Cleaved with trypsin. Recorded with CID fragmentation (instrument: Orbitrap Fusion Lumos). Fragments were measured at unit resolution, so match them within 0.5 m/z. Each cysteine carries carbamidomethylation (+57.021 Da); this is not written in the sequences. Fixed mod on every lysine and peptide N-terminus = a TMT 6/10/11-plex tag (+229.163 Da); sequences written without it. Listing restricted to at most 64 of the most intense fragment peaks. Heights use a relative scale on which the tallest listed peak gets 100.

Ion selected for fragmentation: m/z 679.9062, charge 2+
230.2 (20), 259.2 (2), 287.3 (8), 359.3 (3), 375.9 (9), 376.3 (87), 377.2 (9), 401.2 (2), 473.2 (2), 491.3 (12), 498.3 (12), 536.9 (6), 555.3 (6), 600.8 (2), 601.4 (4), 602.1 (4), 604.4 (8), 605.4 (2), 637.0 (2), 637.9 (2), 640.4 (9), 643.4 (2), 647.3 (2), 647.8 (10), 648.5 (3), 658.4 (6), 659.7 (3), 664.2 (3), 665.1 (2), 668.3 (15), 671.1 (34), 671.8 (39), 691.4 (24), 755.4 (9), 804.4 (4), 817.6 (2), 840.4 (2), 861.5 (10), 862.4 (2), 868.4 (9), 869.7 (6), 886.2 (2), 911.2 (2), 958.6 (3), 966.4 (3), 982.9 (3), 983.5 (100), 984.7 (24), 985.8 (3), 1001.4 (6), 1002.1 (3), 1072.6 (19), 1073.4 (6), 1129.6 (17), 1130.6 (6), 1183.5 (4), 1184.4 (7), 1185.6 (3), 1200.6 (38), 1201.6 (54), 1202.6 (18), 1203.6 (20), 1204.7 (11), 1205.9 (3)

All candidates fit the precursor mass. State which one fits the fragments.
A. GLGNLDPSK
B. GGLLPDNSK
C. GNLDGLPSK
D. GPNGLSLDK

The answer is D. Matches among the b and y ions: 5 for A, 5 for B, 7 for C and 15 for D.

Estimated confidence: near certain
Matched peaks:
376.3  y_1
491.3  y_2
604.4  y_3
691.4  y_4
804.4  y_5
861.5  y_6
1072.6  y_8
536.9  y_8^2+
287.3  b_1
498.3  b_3
555.3  b_4
668.3  b_5
755.4  b_6
868.4  b_7
983.5  b_8
473.2  y_2-H2O
958.6  y_7-NH3
259.2  a_1
640.4  a_5
671.1  precursor-H2O^2+
671.8  precursor-NH3^2+
377.2  y_1 iso1
605.4  y_3 iso1
862.4  y_6 iso1
984.7  b_8 iso1